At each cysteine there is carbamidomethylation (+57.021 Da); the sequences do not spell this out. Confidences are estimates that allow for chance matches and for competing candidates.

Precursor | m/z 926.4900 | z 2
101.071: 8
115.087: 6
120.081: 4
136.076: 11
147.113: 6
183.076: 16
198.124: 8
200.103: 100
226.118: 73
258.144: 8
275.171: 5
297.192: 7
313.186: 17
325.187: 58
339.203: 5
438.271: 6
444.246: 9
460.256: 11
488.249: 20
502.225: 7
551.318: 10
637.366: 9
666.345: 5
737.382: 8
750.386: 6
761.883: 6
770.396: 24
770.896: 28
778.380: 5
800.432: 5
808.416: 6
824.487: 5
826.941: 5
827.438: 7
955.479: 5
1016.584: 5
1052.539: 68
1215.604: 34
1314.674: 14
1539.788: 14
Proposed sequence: AQLPQVYPFAADLYQK
Estimated confidence: 0.99
Formula: C88H130N20O24
Calculated monoisotopic mass: 1850.9567 Da
Precursor mass error: +4.7 ppm
Explained intensity: 91%
Cleavages seen: 12 of 15
Source protein: Ras GTPase-activating-like protein IQGAP1 (IQGAP1, P46940)
Organism: Homo sapiens
Neutral mass: 1850.965 Da
Interpreted peaks: 101.071 [Imm-Q], 120.081 [Imm-F], 136.076 [Imm-Y], 147.113 [y1+], 183.076 [b2-NH3+], 198.124 [int. PQ-CO], 200.103 [b2+], 226.118 [int. PQ], 258.144 [y2-NH3+], 275.171 [y2+], 313.186 [b3+], 325.187 [int. PQV], 339.203 [int. QLP], 438.271 [int. LPQV], 488.249 [int. PQVY], 551.318 [y4+], 637.366 [b6+], 666.345 [y5+], 737.382 [y6+], 761.883 [y13-NH3++], 770.396 [y13++], 770.896 [y13++ iso1], 800.432 [b7+], 808.416 [y7+], 826.941 [y14++], 827.438 [y14++ iso1], 955.479 [y8+], 1052.539 [y9+], 1215.604 [y10+], 1314.674 [y11+], 1539.788 [y13+]

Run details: Species sampled: Homo sapiens. Conditions of this sample: material: prostate tissue, FFPE radical prostatectomy; method: Super-SILAC spike-in standard, Q Exactive; extract: whole cell protein extract, FASP digest, SAX fractionation. Fragmentation = HCD.